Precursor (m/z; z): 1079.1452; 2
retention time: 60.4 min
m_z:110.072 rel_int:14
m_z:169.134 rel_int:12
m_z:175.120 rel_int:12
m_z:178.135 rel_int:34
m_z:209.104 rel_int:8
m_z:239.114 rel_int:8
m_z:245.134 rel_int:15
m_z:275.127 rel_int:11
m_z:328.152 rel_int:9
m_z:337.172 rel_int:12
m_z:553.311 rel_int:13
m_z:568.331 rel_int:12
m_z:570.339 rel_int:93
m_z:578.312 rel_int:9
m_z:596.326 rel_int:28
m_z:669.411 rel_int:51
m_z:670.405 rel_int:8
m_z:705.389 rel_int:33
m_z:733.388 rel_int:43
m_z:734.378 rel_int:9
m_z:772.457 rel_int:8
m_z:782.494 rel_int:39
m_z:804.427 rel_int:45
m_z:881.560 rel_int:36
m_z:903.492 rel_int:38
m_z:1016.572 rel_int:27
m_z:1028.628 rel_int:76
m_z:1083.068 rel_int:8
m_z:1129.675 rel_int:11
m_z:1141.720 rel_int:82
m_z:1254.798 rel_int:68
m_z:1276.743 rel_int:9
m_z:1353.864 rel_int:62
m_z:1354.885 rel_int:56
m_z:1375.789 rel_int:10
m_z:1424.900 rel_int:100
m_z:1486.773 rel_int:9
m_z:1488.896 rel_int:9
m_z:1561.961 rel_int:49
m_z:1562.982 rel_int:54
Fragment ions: y1 175.120, y5 570.339, y6 669.411, y7 782.494, y8 881.560, y9 1028.628, y10 1141.720, y11 1254.798, y12 1353.864, y13 1424.900, y14 1561.961, b2 245.134, b5 596.326, b6 733.388, b7 804.427, b8 903.492, b9 1016.572, b10 1129.675, b11 1276.743, b12 1375.789, b13 1488.896, y5-NH3 553.311, b5-H2O 578.312, a5 568.331, a6 705.389, int. HA 209.104, int. TH 239.114, int. HH 275.127, immonium H 110.072
First choice: LMITHHAVILFVLVPVAQR
Confidence: 0.99
Mods: none; Elemental formula: C102H169N27O22S; Monoisotopic mass: 2156.2656 Da; Precursor mass error: +4.7 ppm; Bond coverage: 12 of 18

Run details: The sample comes from Homo sapiens. The sample was digested using trypsin. Fragmentation used: HCD.